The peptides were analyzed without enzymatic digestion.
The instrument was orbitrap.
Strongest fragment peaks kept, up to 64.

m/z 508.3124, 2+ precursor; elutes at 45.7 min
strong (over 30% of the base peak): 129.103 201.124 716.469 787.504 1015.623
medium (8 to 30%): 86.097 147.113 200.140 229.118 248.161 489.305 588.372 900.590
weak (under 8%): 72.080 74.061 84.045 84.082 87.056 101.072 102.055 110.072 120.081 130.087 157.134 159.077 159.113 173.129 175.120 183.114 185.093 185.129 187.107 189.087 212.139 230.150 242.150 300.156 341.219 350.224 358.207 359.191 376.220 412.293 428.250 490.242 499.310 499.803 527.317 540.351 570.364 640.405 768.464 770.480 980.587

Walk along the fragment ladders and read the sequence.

Taking the precursor at m/z 508.3124 with its charge of 2+, we get a neutral mass of 1014.610 Da.

y series, read from the C-terminus, beginning at water plus a proton (19.018):
y1 147.113: +128.095 = K
y2 248.161: +101.048 = T
y3 376.220: +128.059 = Q
y4 489.305: +113.085 = L/I
y5 588.372: +99.067 = V
y6 716.469: +128.097 = K
y7 787.504: +71.035 = A
y8 900.590: +113.086 = L/I
Gap between the last y ion and the whole peptide (MH+): 115.03 = D

In the b series, reading runs from the N-terminus and begins at a proton (1.007):
b2 229.118: +228.111 = possibly D + L/I, or E + V, or M + P
b3 300.156: +71.038 = A
b4 428.250: +128.094 = K
b5 527.317: +99.067 = V
b6 640.405: +113.088 = L/I
b7 768.464: +128.059 = Q
Delta (MH+ - H2O - last b): 229.14 = possibly K + T

Answer: the peptide is DLAKVIQTK, with calculated mass 1014.607 Da. The steps do not tell L from I, so the letters chosen there are not shown by the ladders.

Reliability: 0.99
What each peak is: {"immonium V": 72.080, "immonium T": 74.061, "immonium Q-NH3": 84.045, "immonium K-NH3": 84.082, "immonium L/I": 86.097, "immonium Q": 101.072, "y1-H2O": 129.103, "y1-NH3": 130.087, "y1": 147.113, "int LA-CO": 157.134, "int LA": 185.129, "int AK": 200.140, "a2": 201.124, "b2": 229.118, "y2-H2O": 230.150, "int IQ": 242.150, "y2": 248.161, "b3": 300.156, "int VIQ": 341.219, "y6-NH3++": 350.224, "y3-H2O": 358.207, "y3-NH3": 359.191, "y3": 376.220, "int LAKV": 412.293, "b4": 428.250, "y4": 489.305, "prec-H2O++": 499.310, "prec-NH3++": 499.803, "b5": 527.317, "y5-H2O": 570.364, "y5": 588.372, "b6": 640.405, "y6": 716.469, "b7": 768.464, "y7-NH3": 770.480, "y7": 787.504, "y8": 900.590, "prec": 1015.623}